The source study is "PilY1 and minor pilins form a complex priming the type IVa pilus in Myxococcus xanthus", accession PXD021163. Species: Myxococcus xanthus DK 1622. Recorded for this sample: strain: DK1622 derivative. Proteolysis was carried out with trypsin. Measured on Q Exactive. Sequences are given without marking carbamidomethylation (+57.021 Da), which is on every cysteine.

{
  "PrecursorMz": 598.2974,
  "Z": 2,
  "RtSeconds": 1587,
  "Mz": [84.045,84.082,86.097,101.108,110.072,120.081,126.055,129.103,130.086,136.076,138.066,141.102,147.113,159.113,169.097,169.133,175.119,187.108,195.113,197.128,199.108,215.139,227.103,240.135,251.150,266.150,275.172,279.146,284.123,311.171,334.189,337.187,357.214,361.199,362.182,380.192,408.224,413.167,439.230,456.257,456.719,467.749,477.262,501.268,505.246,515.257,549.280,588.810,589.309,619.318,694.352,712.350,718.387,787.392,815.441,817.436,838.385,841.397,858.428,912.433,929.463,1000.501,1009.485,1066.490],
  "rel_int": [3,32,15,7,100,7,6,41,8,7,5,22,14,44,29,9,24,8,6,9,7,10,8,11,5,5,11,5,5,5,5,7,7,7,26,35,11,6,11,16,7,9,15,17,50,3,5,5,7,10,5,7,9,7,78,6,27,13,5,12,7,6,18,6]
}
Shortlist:
1. SVPAEDHVWR: 0.99
Modified residues: none
Chemical formula: C53H78N16O16
Error: +1.7 ppm
Bond coverage: 6 of 9
Protein match: Calcineurin-like phosphoesterase domain-containing protein (MXAN_6890, Q1CX68)
Location: 24-33
Protein's organism: Myxococcus xanthus
Order taken from the database: S1-V2, D6-V8
Peak labels: [(84.045, "immonium E-18"), (110.072, "immonium H"), (159.113, "a2"), (169.097, "b2-18"), (175.119, "y1"), (187.108, "b2"), (266.150, "b3-18"), (337.187, "b4-18"), (361.199, "y2"), (413.167, "internal PAED"), (456.719, "y7(2+)"), (505.246, "y8(2+)"), (712.350, "y5"), (841.397, "y6"), (912.433, "y7"), (1009.485, "y8")]